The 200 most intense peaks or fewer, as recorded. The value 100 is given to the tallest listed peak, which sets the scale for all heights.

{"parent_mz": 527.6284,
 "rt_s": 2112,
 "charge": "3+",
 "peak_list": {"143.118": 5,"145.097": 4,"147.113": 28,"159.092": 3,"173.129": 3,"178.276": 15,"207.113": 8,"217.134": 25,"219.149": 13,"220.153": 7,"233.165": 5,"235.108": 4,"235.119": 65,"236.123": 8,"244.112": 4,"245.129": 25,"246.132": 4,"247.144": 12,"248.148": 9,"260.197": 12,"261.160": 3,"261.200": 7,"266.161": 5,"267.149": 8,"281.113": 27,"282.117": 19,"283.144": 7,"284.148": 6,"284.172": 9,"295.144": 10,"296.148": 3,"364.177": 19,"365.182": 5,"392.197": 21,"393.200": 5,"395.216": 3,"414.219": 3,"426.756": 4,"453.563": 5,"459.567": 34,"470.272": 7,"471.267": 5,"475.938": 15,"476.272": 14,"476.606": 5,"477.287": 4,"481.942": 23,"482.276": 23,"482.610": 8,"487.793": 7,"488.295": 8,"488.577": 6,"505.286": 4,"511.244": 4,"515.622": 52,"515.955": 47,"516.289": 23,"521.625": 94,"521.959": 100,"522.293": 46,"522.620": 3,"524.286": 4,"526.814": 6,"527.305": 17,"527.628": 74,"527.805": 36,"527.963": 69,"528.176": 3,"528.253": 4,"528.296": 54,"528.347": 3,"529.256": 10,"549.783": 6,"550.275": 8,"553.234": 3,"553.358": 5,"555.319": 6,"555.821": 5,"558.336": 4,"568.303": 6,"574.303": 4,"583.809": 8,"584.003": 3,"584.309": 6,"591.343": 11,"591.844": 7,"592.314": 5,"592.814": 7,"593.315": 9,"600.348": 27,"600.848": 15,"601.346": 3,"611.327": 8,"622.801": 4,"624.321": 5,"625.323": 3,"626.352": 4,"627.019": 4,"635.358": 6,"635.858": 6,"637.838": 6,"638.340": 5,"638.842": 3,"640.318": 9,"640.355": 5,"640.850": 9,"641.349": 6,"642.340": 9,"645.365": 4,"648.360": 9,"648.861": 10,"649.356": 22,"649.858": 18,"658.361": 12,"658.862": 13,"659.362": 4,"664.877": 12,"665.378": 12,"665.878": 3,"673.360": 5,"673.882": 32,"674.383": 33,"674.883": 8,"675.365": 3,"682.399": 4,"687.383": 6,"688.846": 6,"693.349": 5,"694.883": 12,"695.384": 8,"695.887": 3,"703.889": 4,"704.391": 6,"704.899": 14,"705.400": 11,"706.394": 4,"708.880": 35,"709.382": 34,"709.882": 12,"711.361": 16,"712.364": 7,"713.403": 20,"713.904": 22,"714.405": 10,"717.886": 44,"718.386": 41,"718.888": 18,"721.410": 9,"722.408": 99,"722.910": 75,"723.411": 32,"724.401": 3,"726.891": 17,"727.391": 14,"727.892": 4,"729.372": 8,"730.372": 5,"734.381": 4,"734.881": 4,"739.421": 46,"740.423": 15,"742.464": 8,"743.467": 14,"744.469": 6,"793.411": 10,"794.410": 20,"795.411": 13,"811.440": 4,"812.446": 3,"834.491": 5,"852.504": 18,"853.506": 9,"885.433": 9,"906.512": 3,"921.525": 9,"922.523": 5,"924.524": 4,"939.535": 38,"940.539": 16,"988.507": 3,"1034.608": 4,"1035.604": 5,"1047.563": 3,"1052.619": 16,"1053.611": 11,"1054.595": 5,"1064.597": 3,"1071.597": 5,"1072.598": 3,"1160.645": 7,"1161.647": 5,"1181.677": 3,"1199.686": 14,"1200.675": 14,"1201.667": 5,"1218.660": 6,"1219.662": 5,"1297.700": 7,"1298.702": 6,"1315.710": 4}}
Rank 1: HPFFLSLGERIHK
Est. probability: 0.99
Calculated mass: 1579.8623 Da; Precursor mass error: +0.7 ppm; Intensity explained: 65%; Bond coverage: 12 of 12; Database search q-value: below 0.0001; Order not shown by the fragments: none
Matched peaks:
147.113,y1
217.134,internal-PF-28
233.165,internal-FL-28
235.119,b2
236.123,b2 iso1
245.129,internal-PF
246.132,internal-PF iso1
261.160,internal-FL
266.161,y2-18
267.149,internal-FF-28
284.172,y2
295.144,internal-FF
296.148,internal-FF iso1
364.177,b3-18
365.182,b3-18 iso1
392.197,internal-PFF
393.200,internal-PFF iso1
426.756,y7^2
470.272,y8^2
481.942,y12^3
482.276,y12^3 iso1
482.610,y12^3 iso2
511.244,b4-18
521.625,prec-18^3
521.959,prec-18^3 iso1
522.293,prec-18^3 iso2
527.628,prec^3
527.963,prec^3 iso1
528.296,prec^3 iso2
529.256,b4
553.358,y4
583.809,b10-18^2
584.309,b10-18^2 iso1
591.343,y10-18^2
591.844,y10-18^2 iso1
592.314,internal-PFFLS
592.814,b10^2
593.315,b10^2 iso1
600.348,y10^2
600.848,y10^2 iso1
601.346,y10^2 iso2
640.355,b11-18^2
642.340,b5
649.356,b11^2
649.858,b11^2 iso1
664.877,y11-18^2
665.378,y11-18^2 iso1
665.878,y11-18^2 iso2
673.882,y11^2
674.383,y11^2 iso1
674.883,y11^2 iso2
682.399,y5
705.400,internal-PFFLSL
708.880,b12-18^2
709.382,b12-18^2 iso1
709.882,b12-18^2 iso2
711.361,b6-18
712.364,b6-18 iso1
713.403,y12-18^2
713.904,y12-18^2 iso1
714.405,y12-18^2 iso2
717.886,b12^2
718.386,b12^2 iso1
718.888,b12^2 iso2
721.410,y6-18
722.408,y12^2
722.910,y12^2 iso1
723.411,y12^2 iso2
729.372,b6
730.372,b6 iso1
739.421,y6
740.423,y6 iso1
834.491,y7-18
852.504,y7
853.506,y7 iso1
921.525,y8-18
922.523,y8-18 iso1
939.535,y8
940.539,y8 iso1
1034.608,y9-18
1035.604,y9-18 iso1
1052.619,y9
1181.677,y10-18
1199.686,y10
1297.700,b11
1298.702,b11 iso1

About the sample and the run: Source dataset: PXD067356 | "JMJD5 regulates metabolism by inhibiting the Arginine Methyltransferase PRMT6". Species in the dataset: Homo sapiens and Mus musculus. Recorded for this sample: genotype: JMJD5 catalytically dead mutant. The proteins were cleaved with trypsin. Fragmentation was carried out by HCD, with Orbitrap Fusion Lumos as the instrument.